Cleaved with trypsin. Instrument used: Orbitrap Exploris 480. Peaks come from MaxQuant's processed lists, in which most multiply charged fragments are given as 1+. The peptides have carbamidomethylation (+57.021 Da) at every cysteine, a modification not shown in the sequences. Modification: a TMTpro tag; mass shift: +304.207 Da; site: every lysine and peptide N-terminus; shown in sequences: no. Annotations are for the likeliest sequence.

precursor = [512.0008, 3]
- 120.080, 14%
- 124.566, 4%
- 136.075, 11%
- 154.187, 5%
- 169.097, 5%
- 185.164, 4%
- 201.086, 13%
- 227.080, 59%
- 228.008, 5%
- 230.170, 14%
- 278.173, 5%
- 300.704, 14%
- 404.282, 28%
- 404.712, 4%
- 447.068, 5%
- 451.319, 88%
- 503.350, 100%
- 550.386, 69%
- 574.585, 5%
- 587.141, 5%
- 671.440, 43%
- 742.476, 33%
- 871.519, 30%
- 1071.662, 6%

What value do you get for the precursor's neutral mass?
Neutral mass = 3 × (m/z − 1.00728) = 1532.981 Da.

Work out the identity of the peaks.
451.319 → y1 +K
550.386 → y2 +V
404.282 → b1 +V
503.350 → b2 +V
671.440 → b4 +PA
742.476 → b5 +A
871.519 → b6 +E
169.097 → internal PA
201.086 → internal AE

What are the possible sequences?
VVPAAELVK (99%)

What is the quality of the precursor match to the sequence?
Taking 512.0002 as the calculated m/z, the error equals +1.2 ppm.